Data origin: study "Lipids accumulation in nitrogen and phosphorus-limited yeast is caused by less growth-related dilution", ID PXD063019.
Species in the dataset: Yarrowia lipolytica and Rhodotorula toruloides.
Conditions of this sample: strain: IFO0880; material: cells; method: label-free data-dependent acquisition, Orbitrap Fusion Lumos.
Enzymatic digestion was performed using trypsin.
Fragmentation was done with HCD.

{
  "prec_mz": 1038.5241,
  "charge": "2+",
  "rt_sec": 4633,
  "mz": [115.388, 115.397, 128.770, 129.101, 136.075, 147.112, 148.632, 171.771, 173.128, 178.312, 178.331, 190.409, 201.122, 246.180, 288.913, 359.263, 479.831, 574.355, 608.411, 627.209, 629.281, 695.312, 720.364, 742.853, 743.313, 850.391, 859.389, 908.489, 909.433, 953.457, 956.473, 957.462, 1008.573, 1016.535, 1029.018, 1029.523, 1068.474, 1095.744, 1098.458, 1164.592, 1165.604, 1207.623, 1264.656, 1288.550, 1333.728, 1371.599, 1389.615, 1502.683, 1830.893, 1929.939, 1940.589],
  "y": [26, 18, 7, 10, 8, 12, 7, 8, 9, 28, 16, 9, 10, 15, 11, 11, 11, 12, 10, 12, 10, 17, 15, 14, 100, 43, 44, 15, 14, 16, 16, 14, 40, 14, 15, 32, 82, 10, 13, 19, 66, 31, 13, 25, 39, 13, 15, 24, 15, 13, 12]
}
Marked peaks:
  129.101 y1-H2O
  136.075 Imm-Y
  147.112 y1
  246.180 y2
  359.263 y3
  574.355 y5
  627.209 b5-NH3
  695.312 b12(2+)
  742.853 b13-H2O(2+)
  743.313 b6
  850.391 b15-H2O(2+)
  859.389 b15(2+)
  953.457 b8
  956.473 b17-H2O(2+)
  1008.573 y9
  1029.523 parent-H2O(2+)
  1068.474 b9
  1288.550 b11
  1333.728 y12
  1371.599 b12-H2O
  1389.615 b12
  1502.683 b13
  1830.893 b16
  1929.939 b17
First choice: C[+125.0477]RDSGVPLDGYTINTLVK [confident]
Modified residues: N-ethylmaleimide on C1
Formula: C90H146N24O30S
Calculated mass: 2075.0357 Da
Explained intensity: 59%
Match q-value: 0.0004
Source protein: BY PROTMAP: gi|472582692|gb|EMS20370.1| pentatricopeptide repeat protein [Rhodosporidium toruloides NP11] gi|647398986|emb|CDR43350.1| RHTO0S08e00386g1_1 [Rhodosporidium toruloides] (FGENESH: predicted gene_5.269, A0A0K3CD92)
Protein positions: 318-335
Taxon: Rhodotorula toruloides